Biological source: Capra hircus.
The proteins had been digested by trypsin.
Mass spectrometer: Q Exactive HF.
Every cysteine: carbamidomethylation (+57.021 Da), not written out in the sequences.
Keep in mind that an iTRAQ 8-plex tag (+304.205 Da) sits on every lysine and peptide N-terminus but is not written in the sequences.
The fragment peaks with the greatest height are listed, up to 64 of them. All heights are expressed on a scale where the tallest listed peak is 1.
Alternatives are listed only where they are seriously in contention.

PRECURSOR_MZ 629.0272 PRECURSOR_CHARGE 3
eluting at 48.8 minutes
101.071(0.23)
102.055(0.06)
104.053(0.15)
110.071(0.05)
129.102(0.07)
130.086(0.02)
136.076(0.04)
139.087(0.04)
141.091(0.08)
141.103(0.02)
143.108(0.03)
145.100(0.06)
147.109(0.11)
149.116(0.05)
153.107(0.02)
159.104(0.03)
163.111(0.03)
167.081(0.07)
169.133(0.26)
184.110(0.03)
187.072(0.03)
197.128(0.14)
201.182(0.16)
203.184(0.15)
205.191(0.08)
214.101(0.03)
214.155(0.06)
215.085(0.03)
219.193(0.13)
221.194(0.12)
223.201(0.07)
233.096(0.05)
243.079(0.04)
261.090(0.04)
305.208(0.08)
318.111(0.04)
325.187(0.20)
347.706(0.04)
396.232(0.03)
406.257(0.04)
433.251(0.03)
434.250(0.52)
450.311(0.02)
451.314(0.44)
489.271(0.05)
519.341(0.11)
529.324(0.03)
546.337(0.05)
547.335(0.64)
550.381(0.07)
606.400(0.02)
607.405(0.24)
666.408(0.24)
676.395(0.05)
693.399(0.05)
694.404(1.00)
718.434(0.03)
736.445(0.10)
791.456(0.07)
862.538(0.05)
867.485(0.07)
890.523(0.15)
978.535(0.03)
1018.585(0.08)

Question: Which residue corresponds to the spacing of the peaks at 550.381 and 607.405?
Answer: Observed difference: 57.024. Matching residue: glycine (G). Residue mass: 57.021.

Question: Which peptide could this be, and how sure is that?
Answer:
- ELFPVQMEGVK 99%

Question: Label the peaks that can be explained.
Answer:
101.07: Imm-Q
102.06: Imm-E
104.05: Imm-M
169.13: int PV-CO
187.07: int EG
197.13: int PV
233.10: int ME-CO
243.08: int ME-H2O
261.09: int ME
305.21: intact tag
318.11: int MEG
325.19: int PVQ
406.26: a1
434.25: b1
451.31: y1
489.27: y6-H2O^2
519.34: a2
529.32: b2-H2O
547.34: b2
550.38: y2
607.41: y3
666.41: a3
676.40: b3-H2O
694.40: b3
718.43: y4-H2O
736.45: y4
791.46: b4
867.49: y5
890.52: b5
1018.59: b6

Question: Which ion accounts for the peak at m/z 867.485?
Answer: The peak at m/z 867.485 comes from y5, that is, the last 5 residues (MEGVK), charge 1+.

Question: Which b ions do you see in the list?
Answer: b1, b2, b3, b4, b5 and b6.

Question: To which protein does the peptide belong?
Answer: Translocase of outer mitochondrial membrane 40 (A0A8C2RN08), residues 152 to 162 (not unique: other genes encoding it, 2).

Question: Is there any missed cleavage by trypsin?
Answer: No missed cleavages.